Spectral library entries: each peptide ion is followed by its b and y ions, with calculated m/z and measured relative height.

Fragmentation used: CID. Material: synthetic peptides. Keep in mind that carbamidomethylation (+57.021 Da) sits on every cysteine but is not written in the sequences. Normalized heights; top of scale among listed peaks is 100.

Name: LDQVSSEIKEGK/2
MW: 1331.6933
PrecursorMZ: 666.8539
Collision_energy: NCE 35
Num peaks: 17
204.134 8 y2
229.118 6 b2
395.719 1 y7^2
439.235 13 y8^2
488.769 1 y9^2
500.769 3 b9^2
552.798 80 y10^2
565.290 2 b10^2
574.356 1 y5
610.312 100 y11^2
630.309 3 b6
877.463 20 y8
1000.531 2 b9
1104.589 12 y10
1129.573 21 b10
1186.595 4 b11
1219.616 1 y11

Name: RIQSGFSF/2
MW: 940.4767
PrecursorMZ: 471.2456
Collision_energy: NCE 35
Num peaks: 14
166.086 41 y1
253.118 73 y2
270.192 4 b2
345.190 2 b6^2
388.706 22 b7^2
398.251 27 b3
400.187 5 y3
457.208 5 y4
485.283 6 b4
542.305 7 b5
544.240 20 y5
672.299 4 y6
689.373 100 b6
776.405 83 b7

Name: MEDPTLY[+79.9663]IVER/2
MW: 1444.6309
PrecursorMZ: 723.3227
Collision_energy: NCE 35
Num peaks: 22
261.090 12 b2
304.162 8 y2
376.117 35 b3
403.230 8 y3
473.170 2 b4
487.241 5 y7^2
516.314 15 y4
535.768 83 y8^2
574.218 6 b5
593.281 48 y9^2
657.802 11 y10^2
687.302 31 b6
759.344 47 y5
872.428 19 y6
930.331 11 b7
973.475 14 y7
1043.416 7 b8
1070.528 100 y8
1142.484 9 b9
1185.555 57 y9
1271.526 6 b10
1314.598 1 y10

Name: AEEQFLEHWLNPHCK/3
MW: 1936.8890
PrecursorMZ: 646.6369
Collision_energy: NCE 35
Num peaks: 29
201.087 5 b2
271.131 2 y4^2
307.143 4 y2
328.153 2 y5^2
330.130 3 b3
444.202 4 y3
458.188 2 b4
477.734 1 y7^2
541.255 14 y4
546.264 8 y8^2
585.764 2 b9^2
605.257 4 b5
610.785 7 y9^2
655.298 6 y5
667.327 17 y10^2
699.328 5 b11^2
718.341 1 b6
740.861 32 y11^2
768.382 5 y6
804.891 26 y12^2
816.384 6 b13^2
847.383 1 b7
869.412 100 y13^2
896.399 2 b14^2
933.933 5 y14^2
954.461 2 y7
984.442 2 b8
1170.521 1 b9
1283.605 1 b10

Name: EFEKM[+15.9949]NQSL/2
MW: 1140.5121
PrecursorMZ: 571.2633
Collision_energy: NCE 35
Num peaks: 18
219.134 100 y2
277.118 15 b2
347.193 12 y3
398.171 15 b6^2
406.161 12 b3
433.208 18 y7^2
461.235 18 y4
462.200 21 b7^2
505.716 91 b8^2
506.742 24 y8^2
534.256 3 b4
608.271 21 y5
681.291 6 b5
736.366 94 y6
795.334 9 b6
865.408 39 y7
923.393 42 b7
1010.425 3 b8

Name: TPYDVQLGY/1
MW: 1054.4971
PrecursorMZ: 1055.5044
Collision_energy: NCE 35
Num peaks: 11
362.171 4 b3
477.198 17 b4
480.245 6 y4
576.266 38 b5
579.314 2 y5
694.341 2 y6
704.325 48 b6
817.409 100 b7
857.404 13 y7
874.430 23 b8
954.457 5 y8